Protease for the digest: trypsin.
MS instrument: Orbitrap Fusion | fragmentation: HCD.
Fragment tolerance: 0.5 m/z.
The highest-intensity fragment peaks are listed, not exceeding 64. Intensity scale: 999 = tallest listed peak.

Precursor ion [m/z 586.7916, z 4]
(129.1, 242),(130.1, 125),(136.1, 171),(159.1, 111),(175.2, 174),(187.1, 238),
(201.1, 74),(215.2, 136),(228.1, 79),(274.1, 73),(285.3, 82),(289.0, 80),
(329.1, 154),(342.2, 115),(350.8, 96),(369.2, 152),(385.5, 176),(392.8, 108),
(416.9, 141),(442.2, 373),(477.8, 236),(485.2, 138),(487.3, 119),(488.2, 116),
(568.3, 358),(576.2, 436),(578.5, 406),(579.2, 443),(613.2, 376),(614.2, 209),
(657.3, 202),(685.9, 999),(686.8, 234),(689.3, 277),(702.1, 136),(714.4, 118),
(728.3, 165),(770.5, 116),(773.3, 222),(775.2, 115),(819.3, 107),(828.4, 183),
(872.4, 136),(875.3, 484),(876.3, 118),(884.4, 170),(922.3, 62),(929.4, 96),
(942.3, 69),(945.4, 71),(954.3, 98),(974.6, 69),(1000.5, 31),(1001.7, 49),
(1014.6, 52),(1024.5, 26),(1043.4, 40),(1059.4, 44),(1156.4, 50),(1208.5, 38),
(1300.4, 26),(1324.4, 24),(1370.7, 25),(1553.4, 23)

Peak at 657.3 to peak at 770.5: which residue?
Gap of 113.2 observed, consistent with residue mass 113.1 for leucine or isoleucine (L/I).

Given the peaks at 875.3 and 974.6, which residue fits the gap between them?
A difference of 99.3 is observed; it matches valine (V), residue mass 99.1.

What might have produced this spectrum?
M(ox)REHSLLASDVDVGELAQETK
Match confidence: almost certain

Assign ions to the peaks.
576.2 y5
689.3 y6
875.3 y8
974.6 y9
657.3 b5
329.1 b5++
770.5 b6
385.5 b6++
442.2 b7++
954.3 b8
477.8 b8++
1156.4 b10
579.2 b10++
1370.7 b12
685.9 b12++
828.4 b15++
129.1 y1-H2O
1024.5 b9-NH3
819.3 b15-H2O++
876.3 y8 isotope

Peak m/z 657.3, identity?
The ion at m/z 657.3 is b5, corresponding to the first 5 residues (MREHS), charge 1+.